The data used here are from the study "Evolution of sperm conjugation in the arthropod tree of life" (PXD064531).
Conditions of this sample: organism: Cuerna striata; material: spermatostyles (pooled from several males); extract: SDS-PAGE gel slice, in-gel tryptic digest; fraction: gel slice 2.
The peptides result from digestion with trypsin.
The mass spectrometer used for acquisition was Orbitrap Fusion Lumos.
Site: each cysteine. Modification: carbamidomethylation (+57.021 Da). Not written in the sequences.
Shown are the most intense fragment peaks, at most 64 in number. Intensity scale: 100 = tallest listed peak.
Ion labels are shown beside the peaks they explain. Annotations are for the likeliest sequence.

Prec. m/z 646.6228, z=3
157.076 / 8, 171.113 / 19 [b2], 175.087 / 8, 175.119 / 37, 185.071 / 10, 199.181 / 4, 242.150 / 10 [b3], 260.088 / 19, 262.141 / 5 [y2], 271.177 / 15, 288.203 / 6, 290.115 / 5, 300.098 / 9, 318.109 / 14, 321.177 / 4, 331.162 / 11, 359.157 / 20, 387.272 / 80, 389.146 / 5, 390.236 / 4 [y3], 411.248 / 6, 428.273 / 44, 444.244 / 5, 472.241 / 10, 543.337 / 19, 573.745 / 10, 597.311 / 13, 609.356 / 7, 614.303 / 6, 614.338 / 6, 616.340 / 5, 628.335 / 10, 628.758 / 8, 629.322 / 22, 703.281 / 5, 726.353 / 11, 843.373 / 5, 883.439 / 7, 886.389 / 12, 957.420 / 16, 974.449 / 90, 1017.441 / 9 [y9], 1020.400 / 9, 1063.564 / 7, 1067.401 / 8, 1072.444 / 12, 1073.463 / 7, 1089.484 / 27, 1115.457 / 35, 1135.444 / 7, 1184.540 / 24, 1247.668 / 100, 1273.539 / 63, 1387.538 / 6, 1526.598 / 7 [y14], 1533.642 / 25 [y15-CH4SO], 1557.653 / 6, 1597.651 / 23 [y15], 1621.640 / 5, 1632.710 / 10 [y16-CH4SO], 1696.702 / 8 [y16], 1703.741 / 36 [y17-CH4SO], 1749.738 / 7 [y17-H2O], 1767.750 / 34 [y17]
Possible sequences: {"AVAVAGM[+15.9949]GPEPGDDQDKDK with a sodium ion in place of a proton (+21.982 Da); the site is not settled": 0.35}